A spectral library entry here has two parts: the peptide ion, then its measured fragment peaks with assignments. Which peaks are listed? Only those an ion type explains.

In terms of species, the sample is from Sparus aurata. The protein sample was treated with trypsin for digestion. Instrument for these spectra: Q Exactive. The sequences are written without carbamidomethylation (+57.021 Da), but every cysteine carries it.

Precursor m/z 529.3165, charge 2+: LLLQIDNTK
74.060 22 imm(T)
84.045 39 imm(Q-NH3)
84.081 148 imm(K-NH3)
86.097 999 imm(L/I)
87.055 15 imm(N)
101.071 31 imm(Q)
129.102 103 y1-H2O
130.086 33 y1-NH3
147.112 61 y1
199.179 389 a2
214.154 15 int. LQ-CO
227.174 228 b2
242.149 83 int. LQ
248.159 24 y2
350.683 23 y6-H2O++
355.232 19 int. LLQ
362.202 50 y3
477.227 68 y4
590.311 130 y5
700.359 22 y6-H2O
701.342 62 y6-NH3
718.369 79 y6
831.452 143 y7
944.534 20 y8
Confidence: 99%

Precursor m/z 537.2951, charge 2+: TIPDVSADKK
84.081 217 imm(K-NH3)
86.096 173 imm(L/I)
88.039 60 imm(D)
101.107 27 imm(K)
129.101 267 y1-H2O
130.085 74 y1-NH3
147.112 134 y1
159.075 30 int. SA
185.091 75 int. PD-CO
187.106 28 int. VS
187.143 999 a2
197.127 24 b2-H2O
213.085 177 int. PD
215.137 172 b2
244.128 31 int. DK
258.143 34 int. VSA
275.205 161 y2
312.152 81 int. PDV
399.184 24 int. PDVS
421.221 36 y8-H2O++
430.226 544 y8++
548.301 57 y5
585.247 133 int. PDVSAD
647.366 129 y6
762.392 100 y7
841.432 25 y8-H2O
859.445 345 y8
Confidence: 99%

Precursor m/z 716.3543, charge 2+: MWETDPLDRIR
102.055 36 imm(E)
104.053 98 imm(M)
112.087 25 imm(R-NH3)
159.091 62 imm(W)
175.118 171 y1
288.201 38 y2
290.130 246 a2
316.127 33 int. WE
318.125 175 b2
326.169 29 int. DPL
376.721 51 y6-NH3++
385.235 999 y6++
427.274 33 y3-NH3
444.302 137 y3
447.167 60 b3
493.272 51 y8++
542.302 23 y4-NH3
557.793 26 y9++
650.832 55 y10++
663.240 46 b5
707.349 40 parent-H2O++
751.451 76 y6-H2O
752.437 126 y6-NH3
769.463 171 y6
867.464 32 y7-NH3
968.511 54 y8-NH3
985.537 23 y8
1097.556 55 y9-NH3
1144.502 26 b9
Confidence: 99%